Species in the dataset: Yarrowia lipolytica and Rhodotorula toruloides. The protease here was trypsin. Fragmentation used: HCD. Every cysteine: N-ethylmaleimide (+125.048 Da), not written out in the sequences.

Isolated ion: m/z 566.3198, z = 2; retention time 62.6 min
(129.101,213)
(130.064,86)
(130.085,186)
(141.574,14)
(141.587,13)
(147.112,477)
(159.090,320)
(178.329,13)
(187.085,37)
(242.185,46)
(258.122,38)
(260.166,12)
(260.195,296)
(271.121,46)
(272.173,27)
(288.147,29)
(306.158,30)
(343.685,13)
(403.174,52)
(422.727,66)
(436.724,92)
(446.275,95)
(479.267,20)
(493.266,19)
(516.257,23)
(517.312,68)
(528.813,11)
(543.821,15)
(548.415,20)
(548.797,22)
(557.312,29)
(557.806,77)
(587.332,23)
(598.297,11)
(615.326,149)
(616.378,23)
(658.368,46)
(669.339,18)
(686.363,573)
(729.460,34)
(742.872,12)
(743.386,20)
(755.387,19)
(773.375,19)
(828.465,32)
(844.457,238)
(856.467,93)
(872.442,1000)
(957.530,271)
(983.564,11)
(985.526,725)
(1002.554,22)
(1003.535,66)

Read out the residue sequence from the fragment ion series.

The precursor sits at m/z 566.3198 with charge 2+, so the neutral mass is 1130.625 Da.

Here is the y series, read from the C-terminus and starting from water plus a proton (19.018):
y1 147.112: +128.094 = K
y2 260.195: +113.083 = L/I
y3 446.275: +186.080 = W
y4 517.312: +71.037 = A
y5 616.378: +99.066 = V
y6 729.460: +113.082 = L/I
From the end of the y ladder to the whole peptide (MH+): 402.17 = a gap of unknown composition

b fragments, read from the N-terminus, starting with one proton (1.007):
b2 288.147: +287.140 = tentatively M + R, or T + W, order unknown
b3 403.174: +115.027 = D
b4 516.257: +113.083 = L/I
b5 615.326: +99.069 = V
b6 686.363: +71.037 = A
b7 872.442: +186.079 = W
b8 985.526: +113.084 = L/I
What is left from the last b ion to MH+ less water: 128.10 = K

Sequence with mass gaps: [287.140]DLVAWLK. I and L are not distinguished.

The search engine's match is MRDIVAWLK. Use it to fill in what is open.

MR weighs 287.142, for the gap of 287.140.
Its calculated mass is 1130.627 Da, and the precursor gives 1130.625.

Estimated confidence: 99%
Peak identities: 872.442 = b7; 985.526 = b8; 686.363 = b6; 147.112 = y1; 159.090 = imm(W); 260.195 = y2; 957.530 = a8; 129.101 = y1-H2O; 130.085 = y1-NH3; 615.326 = b5; 446.275 = y3; 436.724 = b7^2; 557.806 = p-NH3^2; 517.312 = y4; 403.174 = b3; 242.185 = y2-H2O; 658.368 = a6; 271.121 = b2-NH3; 258.122 = internal AW; 729.460 = y6; 288.147 = b2; 557.312 = p-H2O^2; 516.257 = b4; 587.332 = a5; 616.378 = y5; 493.266 = b8^2; 669.339 = b6-NH3; 343.685 = b6^2; 598.297 = b5-NH3; 983.564 = y8-NH3